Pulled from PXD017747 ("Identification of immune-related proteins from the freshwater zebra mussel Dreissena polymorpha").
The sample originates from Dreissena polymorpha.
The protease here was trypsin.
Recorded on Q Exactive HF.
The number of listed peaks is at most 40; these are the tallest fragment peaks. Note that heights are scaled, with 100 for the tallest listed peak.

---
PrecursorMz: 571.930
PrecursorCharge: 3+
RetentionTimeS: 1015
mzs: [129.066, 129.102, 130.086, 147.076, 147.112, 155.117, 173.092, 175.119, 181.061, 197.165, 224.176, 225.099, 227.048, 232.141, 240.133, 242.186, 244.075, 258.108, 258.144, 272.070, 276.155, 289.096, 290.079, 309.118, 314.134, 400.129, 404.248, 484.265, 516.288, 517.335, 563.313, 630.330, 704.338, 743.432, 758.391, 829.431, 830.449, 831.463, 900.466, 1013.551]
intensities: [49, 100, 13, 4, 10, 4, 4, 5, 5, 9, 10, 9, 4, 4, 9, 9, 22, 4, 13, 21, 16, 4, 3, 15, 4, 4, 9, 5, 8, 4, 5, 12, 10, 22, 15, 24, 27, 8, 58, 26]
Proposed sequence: EC[Carbamidomethyl]QEAEHSPELKEK
Reliability: 0.99
Modified residues: carbamidomethylation on C2
Monoisotopic mass: 1712.7676 Da
Bonds covered: 8 of 13
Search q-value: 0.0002
From protein: Tr-type G domain-containing protein (DPMN_107685, A0A9D4K7C8)
Taxon: Dreissena polymorpha
Precursor neutral mass: 1712.768 Da
Order taken from the database: E1-C2, Q3-E6, P9-E10
Fragment ions: 147.112: y1; 276.155: y2; 404.248: y3; 517.335: y4; 743.432: y6; 830.449: y7; 484.265: y8^2+; 290.079: b2; 129.102: y1-H2O; 130.086: y1-NH3; 258.144: y2-H2O; 704.338: y12-NH3^2+; 272.070: b2-H2O; 400.129: b3-H2O; 314.134: SPE internal
Probably co-isolated: KLAAQNNGIGR/2 at m/z 571.33, with 175.119: y1; 232.141: y2; 242.186: b2; 516.288: y5; 630.330: y6; 758.391: y7; 829.431: y8; 900.466: y9; 1013.551: y10